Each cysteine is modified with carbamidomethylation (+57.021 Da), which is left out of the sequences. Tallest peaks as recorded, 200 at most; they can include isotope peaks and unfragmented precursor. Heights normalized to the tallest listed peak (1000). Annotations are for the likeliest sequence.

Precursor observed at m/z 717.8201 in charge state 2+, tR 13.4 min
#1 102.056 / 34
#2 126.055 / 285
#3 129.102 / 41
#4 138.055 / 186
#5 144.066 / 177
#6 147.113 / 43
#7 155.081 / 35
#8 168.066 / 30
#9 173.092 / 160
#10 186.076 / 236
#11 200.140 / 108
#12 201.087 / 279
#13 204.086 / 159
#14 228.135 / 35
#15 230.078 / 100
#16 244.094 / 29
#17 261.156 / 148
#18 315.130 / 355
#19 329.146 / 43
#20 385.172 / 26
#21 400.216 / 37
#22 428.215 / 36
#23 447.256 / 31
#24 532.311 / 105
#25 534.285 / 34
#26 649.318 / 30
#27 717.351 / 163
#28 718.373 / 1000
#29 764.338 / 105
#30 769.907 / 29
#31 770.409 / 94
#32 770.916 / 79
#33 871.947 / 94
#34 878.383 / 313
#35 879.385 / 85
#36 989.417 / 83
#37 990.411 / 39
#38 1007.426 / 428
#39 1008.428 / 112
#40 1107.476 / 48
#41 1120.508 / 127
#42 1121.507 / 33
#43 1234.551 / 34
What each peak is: y1 +K = 147.113 | y2 +N = 261.156 | y4 +SV = 447.256 | y5 +S = 534.285 | y6 +D = 649.318 | y7 +D = 764.338 | y8 +N = 878.383 | y9 +E = 1007.426 | y10 +L = 1120.508 | y11 +N = 1234.551 | b2 +AE = 201.087 | b3 +N = 315.130 | b4 +L = 428.215 | y1-H2O = 129.102 | y9-H2O = 989.417 | a2 = 173.092 | a4 = 400.216 | internal-NL-CO = 200.140 | internal-NL = 228.135 | internal-ND = 230.078 | internal-EN = 244.094 | E immonium = 102.056 | y8+i = 879.385 | y9+i = 1008.428 | y10+i = 1121.507
Call: AENLENDDSSVNK 99%
Modified residues: none | Formula: C56H91N17O27 | Error: -1.0 ppm | Share of listed intensity explained: 50% | Bonds covered: 10 of 12 | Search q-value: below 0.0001 | Protein match: Nuclear pore complex protein Nup98-Nup96 (NEZAVI_LOCUS11189, A0A9P0MRI7) | Protein positions: 1317-1329 | Order taken from the database: A1-E2, S10-V11

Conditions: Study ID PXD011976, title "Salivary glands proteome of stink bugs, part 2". Species sampled: Nezara viridula. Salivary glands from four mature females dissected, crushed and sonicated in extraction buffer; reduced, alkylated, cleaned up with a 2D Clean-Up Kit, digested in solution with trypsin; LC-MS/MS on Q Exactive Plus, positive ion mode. Conditions of this sample: material: salivary glands; sex and stage: mature female; extract: soluble protein extract, trypsin digest. Proteolytic enzyme: trypsin. Instrument for these spectra: Q Exactive Plus.